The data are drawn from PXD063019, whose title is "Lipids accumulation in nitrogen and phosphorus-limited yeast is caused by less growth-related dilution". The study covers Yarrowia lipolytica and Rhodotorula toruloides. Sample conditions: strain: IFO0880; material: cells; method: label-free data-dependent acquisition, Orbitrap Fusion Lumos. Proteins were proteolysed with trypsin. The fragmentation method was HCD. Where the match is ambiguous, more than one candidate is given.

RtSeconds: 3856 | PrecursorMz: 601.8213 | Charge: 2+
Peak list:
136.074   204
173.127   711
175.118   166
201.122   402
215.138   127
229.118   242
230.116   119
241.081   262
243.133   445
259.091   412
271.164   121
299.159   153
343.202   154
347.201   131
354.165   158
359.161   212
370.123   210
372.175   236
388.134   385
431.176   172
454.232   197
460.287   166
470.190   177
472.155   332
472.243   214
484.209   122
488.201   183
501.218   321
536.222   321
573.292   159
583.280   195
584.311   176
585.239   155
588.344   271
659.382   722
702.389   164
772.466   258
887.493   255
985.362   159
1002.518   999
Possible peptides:
* SLDDLAQLATR	very strong, 99%
Mods: none; Chemical formula: C50H87N15O19; Bonds covered: 8 of 10; Termini: one end was not made by the enzyme; Order not shown by the fragments: S1-L2, A9-T10
Annotation:
175.118	y1+
347.201	y3+
460.287	y4+
588.344	y5+
659.382	y6+
772.466	y7+
887.493	y8+
1002.518	y9+
201.122	b2+
431.176	b4+
173.127	a2+
229.118	int(LD)